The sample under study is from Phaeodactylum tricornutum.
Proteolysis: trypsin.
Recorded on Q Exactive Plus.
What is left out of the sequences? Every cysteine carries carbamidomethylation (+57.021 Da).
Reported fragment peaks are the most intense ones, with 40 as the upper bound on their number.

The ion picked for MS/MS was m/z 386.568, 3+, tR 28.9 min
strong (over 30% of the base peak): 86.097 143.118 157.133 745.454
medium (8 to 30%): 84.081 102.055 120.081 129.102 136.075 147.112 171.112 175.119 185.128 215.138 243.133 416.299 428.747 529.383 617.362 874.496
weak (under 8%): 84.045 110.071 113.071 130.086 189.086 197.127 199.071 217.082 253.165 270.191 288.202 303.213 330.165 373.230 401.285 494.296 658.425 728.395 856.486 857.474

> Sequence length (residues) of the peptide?
Its length is 10 residues.

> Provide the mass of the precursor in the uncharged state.
(m/z − 1.00728) × 3 = 1156.682 Da.

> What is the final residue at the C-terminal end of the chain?
Lysine, written K.

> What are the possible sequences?
VALESEIIRK (prob. 99%)

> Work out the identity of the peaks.
- 84.05: imm(E-H2O)
- 84.08: imm(K-NH3)
- 86.10: imm(L/I)
- 102.06: imm(E)
- 129.10: y1-H2O
- 130.09: y1-NH3
- 143.12: a2
- 147.11: y1
- 157.13: internal AL-CO
- 171.11: b2
- 185.13: internal AL
- 189.09: internal ES-CO
- 199.07: internal ES-H2O
- 215.14: internal LE-CO
- 217.08: internal ES
- 243.13: internal LE
- 270.19: internal IR
- 303.21: y2
- 330.17: internal LES
- 373.23: y6^2
- 416.30: y3
- 428.75: y7-H2O^2
- 494.30: y8^2
- 529.38: y4
- 658.43: y5
- 745.45: y6
- 856.49: y7-H2O
- 857.47: y7-NH3
- 874.50: y7

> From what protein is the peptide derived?
AP complex subunit sigma (AP4sigma, B7G3T6), residues 29 to 38.

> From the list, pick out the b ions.
b2.

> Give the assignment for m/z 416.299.
Ion y3 is the peak at m/z 416.299: the last 3 residues (IRK), charge 1+.

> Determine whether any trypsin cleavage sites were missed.
1 (after R9).